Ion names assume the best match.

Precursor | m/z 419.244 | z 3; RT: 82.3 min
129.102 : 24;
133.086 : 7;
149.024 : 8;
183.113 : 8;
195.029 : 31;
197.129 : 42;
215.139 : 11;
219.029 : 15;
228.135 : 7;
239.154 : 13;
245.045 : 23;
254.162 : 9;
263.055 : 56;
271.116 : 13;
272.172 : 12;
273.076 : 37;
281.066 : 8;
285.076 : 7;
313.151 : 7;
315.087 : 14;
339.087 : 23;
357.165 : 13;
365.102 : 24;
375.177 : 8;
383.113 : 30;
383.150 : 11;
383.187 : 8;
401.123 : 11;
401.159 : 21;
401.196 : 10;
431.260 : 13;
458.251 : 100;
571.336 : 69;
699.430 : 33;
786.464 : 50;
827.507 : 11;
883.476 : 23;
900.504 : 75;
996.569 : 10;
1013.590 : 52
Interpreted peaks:
y3 +PRW	458.251
y4 +L	571.336
y5 +K	699.430
y6 +S	786.464
y7 +N	900.504
y8 +L	1013.590
y7-17	883.476
y8-17	996.569
a2	215.139
int. LN	228.135
int. PR	254.162
Peptide call: ELLNSKLPRW
Match probability: 0.99
Modifications: none
Molecular formula: C58H94N16O15
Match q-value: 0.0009
From protein: BAR/IMD domain-containing adapter protein 2-like 1 (BAIAP2L1, Q9UHR4)
Protein positions: 216-225
Protein's organism: Homo sapiens
Precursor neutral mass: 1254.710 Da

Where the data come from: The sample was prepared from Homo sapiens. Digestion: none; peptides measured without protease treatment. The instrument was Orbitrap Ascend.